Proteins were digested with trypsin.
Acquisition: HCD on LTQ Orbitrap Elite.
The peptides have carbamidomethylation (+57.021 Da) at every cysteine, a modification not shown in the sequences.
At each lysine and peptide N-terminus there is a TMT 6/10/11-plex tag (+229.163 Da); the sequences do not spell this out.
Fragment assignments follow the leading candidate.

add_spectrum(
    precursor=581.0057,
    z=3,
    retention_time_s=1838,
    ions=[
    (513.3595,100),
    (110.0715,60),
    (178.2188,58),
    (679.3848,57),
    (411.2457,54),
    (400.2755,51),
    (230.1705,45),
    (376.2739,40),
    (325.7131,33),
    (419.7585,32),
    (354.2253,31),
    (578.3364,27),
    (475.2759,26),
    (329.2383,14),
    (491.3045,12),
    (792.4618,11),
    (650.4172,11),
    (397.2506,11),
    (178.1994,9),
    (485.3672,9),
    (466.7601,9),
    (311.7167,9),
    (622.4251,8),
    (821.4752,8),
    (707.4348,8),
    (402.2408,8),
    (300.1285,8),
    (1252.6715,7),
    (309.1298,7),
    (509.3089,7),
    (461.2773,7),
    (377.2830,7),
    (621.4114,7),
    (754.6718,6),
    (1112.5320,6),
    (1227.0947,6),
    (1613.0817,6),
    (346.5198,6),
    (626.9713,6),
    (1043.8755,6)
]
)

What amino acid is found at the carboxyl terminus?
K (lysine).

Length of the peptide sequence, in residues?
Number of residues: 12.

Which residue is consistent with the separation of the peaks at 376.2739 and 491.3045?
Spacing 115.0306 -> aspartate (D), residue mass 115.0269.

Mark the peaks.
110.0715	imm H
230.1705	cleaved tag
300.1285	internal GNQ
309.1298	internal HGN
325.7131	b4^2
329.2383	b1
354.2253	b5^2
376.2739	y1
400.2755	b2
402.2408	b6-18^2
411.2457	b6^2
466.7601	b7-17^2
475.2759	b7^2
485.3672	a3
491.3045	y2
513.3595	b3
578.3364	y3
622.4251	a4
650.4172	b4
679.3848	y4
707.4348	b5
792.4618	y5
821.4752	b6

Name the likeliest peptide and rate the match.
VALHGNQITSDK, probability 99%

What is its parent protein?
Fibromodulin (Fmod, P50608), residues 134 to 145.

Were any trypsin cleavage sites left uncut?
Missed cleavages: none.

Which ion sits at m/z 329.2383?
m/z 329.2383, ion b1, the first residue (V), charge 1+.